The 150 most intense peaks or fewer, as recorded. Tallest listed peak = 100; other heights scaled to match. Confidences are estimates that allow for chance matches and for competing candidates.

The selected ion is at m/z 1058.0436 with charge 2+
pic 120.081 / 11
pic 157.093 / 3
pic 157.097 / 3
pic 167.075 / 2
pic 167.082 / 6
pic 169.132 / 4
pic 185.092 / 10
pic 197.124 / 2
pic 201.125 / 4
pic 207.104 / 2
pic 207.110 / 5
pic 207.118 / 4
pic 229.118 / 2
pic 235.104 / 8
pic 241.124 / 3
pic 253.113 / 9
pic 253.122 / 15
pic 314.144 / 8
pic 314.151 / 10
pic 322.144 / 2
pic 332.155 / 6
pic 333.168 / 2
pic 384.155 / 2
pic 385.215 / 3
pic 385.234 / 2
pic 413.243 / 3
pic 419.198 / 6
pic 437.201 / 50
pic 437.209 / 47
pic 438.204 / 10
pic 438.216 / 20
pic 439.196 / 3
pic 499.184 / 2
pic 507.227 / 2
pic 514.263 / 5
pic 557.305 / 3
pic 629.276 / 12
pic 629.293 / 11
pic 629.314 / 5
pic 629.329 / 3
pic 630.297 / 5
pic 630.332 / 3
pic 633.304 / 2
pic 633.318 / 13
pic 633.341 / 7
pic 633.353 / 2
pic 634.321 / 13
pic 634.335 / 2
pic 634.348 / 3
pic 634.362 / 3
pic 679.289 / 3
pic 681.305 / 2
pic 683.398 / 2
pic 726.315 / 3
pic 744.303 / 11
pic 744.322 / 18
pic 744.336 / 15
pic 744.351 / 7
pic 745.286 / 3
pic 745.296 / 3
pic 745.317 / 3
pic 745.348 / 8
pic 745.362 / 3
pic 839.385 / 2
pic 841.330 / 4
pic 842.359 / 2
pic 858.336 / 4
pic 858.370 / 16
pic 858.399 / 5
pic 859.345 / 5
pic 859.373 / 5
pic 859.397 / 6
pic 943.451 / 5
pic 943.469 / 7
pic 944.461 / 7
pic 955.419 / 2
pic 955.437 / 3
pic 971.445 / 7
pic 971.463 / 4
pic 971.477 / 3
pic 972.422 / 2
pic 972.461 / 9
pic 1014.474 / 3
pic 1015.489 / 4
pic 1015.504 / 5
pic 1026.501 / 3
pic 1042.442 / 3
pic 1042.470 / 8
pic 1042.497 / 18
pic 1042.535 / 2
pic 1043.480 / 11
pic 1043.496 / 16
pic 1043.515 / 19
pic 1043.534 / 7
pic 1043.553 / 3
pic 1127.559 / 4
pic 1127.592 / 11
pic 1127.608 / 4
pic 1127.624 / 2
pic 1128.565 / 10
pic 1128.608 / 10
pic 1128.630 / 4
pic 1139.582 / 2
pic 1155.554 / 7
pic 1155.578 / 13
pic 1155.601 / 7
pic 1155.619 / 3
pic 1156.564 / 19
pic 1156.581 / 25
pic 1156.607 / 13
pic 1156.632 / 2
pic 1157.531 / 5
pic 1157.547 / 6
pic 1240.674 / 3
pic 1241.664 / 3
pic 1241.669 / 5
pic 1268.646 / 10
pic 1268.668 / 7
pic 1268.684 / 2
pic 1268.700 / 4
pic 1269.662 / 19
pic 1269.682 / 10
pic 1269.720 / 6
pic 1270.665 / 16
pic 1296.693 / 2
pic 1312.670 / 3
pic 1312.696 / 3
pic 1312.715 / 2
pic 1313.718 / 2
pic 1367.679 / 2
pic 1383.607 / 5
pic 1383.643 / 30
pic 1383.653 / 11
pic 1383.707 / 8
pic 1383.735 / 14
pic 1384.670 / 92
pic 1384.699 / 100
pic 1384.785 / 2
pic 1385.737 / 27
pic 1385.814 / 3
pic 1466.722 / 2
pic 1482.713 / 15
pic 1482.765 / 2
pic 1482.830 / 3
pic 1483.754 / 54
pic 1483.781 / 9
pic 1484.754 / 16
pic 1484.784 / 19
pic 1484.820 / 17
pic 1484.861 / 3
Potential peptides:
  DIREDDNIAIIDVPVPSFS	99%
Modified residues: none | Molecular formula: C93H147N23O33 | Theoretical neutral mass: 2114.0532 Da | Error: +9.2 ppm | Intensity explained: 20% | Protein: Integral membrane protein 2A (ITM2A, O43736) | Residues whose order the peaks leave open: D1-I2, P14-V15, P16-S17, F18-S19
Fragment ions:
253.122 y2
437.201 y4
633.318 y6
229.118 b2
385.215 b3
514.263 b4
629.293 b5
744.322 b6
858.370 b7
971.445 b8
1042.470 b9
1155.554 b10
1268.646 b11
1383.653 b12
1482.713 b13
235.104 y2-H2O
322.144 y3-H2O
419.198 y4-H2O
726.315 b6-H2O
841.330 b7-NH3
201.125 a2
943.451 a8
1014.474 a9
1127.559 a10
120.081 Imm-F
438.204 y4 iso1
630.297 b5 iso1
859.373 b7 iso1
1015.489 a9 iso1

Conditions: The sample analysed here came from Homo sapiens. The workflow contained no protease digestion step. Measured on TripleTOF 5600.